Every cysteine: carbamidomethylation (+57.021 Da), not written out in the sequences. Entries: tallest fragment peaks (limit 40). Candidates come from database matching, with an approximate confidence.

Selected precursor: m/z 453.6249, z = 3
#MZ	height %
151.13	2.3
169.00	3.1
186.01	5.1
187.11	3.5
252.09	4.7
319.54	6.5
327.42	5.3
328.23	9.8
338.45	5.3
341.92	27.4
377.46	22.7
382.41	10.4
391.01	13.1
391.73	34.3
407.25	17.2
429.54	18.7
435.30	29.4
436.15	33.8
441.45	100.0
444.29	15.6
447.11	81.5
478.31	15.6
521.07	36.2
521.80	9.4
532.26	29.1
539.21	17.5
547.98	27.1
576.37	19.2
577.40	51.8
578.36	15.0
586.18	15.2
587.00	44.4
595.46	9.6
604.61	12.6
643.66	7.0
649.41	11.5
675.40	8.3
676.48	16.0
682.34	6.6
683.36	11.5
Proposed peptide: ANK(+4.03)LDHVVTIIK(+4.03)
P(correct): 99%
PTMs: a SILAC label on K3 and a SILAC label on K12
Chemical formula: C61H99[2H]8N17O17
Calculated monoisotopic mass: 1357.8533 Da
Explained intensity: 38%
Cleavages seen: 7 of 11
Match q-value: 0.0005
Protein's organism: Homo sapiens
Measured neutral mass: 1357.853 Da
Order taken from the database: A1-N2, L4-D5, T9-I11
What each peak is: 151.13 y1 | 169.00 b2-NH3 | 186.01 b2 | 391.73 b7²⁺ | 407.25 y7²⁺ | 441.45 b8²⁺ | 478.31 y4 | 521.07 y9²⁺ | 577.40 y5 | 578.36 y5 iso1 | 676.48 y6 | 683.36 b6

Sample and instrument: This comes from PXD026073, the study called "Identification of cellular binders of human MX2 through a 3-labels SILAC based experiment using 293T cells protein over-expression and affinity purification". Organism: Homo sapiens. Experimental condition: strain: 293T; material: cell lysate; extract: streptavidin affinity purification. Cleaved with trypsin. Data were collected on LTQ Orbitrap Velos. Fragments were measured at unit resolution, so match them within 0.5 m/z.